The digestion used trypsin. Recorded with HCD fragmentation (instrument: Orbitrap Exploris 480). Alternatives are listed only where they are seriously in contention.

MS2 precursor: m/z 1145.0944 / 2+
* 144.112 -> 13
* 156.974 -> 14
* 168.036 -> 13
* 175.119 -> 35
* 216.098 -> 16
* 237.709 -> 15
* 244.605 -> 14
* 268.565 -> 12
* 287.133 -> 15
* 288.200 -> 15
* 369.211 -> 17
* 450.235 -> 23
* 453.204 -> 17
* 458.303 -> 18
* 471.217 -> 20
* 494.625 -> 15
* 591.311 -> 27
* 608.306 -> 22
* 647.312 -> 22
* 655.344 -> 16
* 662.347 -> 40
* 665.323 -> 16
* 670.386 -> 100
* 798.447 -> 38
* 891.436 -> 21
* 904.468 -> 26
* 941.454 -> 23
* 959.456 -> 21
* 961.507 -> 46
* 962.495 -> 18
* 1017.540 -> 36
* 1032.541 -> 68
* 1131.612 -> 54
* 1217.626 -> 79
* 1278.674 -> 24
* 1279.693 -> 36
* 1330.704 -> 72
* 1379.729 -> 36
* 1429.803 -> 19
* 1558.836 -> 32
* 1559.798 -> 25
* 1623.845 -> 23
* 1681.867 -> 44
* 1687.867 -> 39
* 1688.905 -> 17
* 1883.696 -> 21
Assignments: 175.119 -> y1+, 591.311 -> y5+, 662.347 -> y6+, 904.468 -> y8+, 1017.540 -> y9+, 1217.626 -> y11+, 1330.704 -> y12+, 1429.803 -> y13+, 1558.836 -> y14+, 1687.867 -> y15+, 216.098 -> b2+, 287.133 -> b3+, 959.456 -> b9+, 471.217 -> b5-H2O+, 941.454 -> b9-H2O+, 1681.867 -> b16-NH3+
Leading candidate: SQATTLEEVIAELEIATVSER - 99%
Elemental formula: C97H165N25O38
Theoretical neutral mass: 2288.1747 Da
Mass error: -0.2 ppm
Explained intensity: 41%
Bond coverage: 12 of 20
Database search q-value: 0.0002
Residues whose order the peaks leave open: S1-Q2, T4-L6, A11-E12, E14-I15, T17-E20